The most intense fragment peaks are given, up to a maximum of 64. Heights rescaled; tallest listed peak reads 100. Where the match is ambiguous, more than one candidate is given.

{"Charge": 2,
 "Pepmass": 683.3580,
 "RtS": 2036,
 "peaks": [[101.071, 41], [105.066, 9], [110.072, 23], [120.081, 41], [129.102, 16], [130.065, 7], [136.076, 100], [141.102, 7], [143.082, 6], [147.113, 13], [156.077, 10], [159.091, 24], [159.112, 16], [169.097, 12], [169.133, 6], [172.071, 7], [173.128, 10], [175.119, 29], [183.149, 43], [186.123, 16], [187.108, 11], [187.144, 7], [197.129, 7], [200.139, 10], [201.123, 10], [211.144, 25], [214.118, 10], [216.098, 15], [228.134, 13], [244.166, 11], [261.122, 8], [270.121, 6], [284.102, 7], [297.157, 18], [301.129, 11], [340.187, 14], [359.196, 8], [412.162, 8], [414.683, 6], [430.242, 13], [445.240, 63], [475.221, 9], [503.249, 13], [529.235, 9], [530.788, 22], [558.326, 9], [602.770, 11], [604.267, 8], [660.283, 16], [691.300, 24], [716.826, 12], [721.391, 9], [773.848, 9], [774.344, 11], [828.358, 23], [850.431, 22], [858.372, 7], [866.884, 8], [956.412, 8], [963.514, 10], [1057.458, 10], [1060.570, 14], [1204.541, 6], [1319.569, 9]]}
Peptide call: AAYPIEYIPNSK (prob. 0.99)
PTMs: none; Mass error: +2.8 ppm; Bond coverage: 8 of 11; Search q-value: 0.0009; Neutral mass: 1364.701 Da
Annotation:
mz,ion
129.102,y1-H2O
136.076,imm(Y)
143.082,b2
147.113,y1
340.187,int. PIE
445.240,y4
503.249,int. YPIE
530.788,y9²⁺
558.326,y5
721.391,y6
850.431,y7
963.514,y8
1060.570,y9

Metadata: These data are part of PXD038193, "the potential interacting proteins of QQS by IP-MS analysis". Source organism: Arabidopsis thaliana. Sample details: material: anthers; time: flower stage 12-15; genotype: wild type; extract: anti-FLAG immunoprecipitation. The sample was digested using trypsin. Measured on LTQ (HCD).